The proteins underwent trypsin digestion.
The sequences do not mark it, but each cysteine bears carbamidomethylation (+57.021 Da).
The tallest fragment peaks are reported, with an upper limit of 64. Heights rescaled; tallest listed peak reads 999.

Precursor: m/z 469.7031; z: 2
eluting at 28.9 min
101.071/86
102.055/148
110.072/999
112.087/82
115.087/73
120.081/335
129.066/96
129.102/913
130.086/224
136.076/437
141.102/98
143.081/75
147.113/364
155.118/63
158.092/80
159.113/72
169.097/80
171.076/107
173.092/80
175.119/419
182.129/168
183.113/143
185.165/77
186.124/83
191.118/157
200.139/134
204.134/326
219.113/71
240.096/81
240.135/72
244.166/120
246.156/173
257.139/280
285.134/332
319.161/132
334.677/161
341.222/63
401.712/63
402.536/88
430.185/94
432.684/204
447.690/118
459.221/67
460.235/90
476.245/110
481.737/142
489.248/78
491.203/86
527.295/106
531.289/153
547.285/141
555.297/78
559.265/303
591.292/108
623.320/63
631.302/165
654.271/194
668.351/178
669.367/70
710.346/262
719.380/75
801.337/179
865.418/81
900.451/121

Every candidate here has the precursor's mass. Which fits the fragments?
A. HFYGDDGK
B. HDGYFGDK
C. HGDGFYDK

Option A. Matches (b and y ions) = 7 for A, 3 for B and 2 for C.

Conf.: near certain, 99%
Labelled peaks: y1 147.113, y2 204.134, y3 319.161, y5 491.203, y6 654.271, y7 801.337, b2 285.134, y1-18 129.102, y1-17 130.086, y2-18 186.124, b3-18 430.185, a2 257.139, immonium H 110.072, immonium F 120.081, immonium Y 136.076